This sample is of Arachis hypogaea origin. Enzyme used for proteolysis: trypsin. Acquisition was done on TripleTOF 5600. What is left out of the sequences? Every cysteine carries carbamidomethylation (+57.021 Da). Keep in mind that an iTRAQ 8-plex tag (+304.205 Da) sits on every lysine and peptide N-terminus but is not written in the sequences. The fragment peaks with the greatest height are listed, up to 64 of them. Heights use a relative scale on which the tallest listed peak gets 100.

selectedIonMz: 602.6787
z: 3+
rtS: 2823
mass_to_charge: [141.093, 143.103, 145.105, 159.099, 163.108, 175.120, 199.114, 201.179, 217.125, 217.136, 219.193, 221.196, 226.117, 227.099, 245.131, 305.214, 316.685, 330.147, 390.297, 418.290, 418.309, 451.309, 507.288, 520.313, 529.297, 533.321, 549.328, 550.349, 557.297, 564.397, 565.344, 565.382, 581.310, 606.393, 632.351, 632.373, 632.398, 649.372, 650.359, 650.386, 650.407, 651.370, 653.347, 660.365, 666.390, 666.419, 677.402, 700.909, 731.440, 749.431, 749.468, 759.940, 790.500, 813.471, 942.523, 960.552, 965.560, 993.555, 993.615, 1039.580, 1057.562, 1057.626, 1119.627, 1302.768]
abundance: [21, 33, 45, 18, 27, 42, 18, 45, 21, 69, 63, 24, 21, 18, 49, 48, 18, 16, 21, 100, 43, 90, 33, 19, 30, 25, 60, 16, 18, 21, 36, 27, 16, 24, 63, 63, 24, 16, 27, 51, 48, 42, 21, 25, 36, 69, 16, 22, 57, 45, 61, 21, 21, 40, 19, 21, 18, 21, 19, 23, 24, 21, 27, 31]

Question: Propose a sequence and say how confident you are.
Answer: IMTVPFFTNK
Estimated confidence: secure, 99%
Runners-up: -

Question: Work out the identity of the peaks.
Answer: 390.297 a1; 418.290 b1; 451.309 y1; 529.297 y6++; 549.328 b2; 632.373 b3-H2O; 649.372 y3-NH3; 650.386 b3; 666.419 y3; 731.440 b4-H2O; 749.468 b4; 813.471 y4; 942.523 y5-H2O; 960.552 y5; 993.555 b6; 1039.580 y6-H2O

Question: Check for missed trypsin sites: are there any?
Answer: None were missed.

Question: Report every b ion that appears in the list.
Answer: b1, b2, b3, b4 and b6.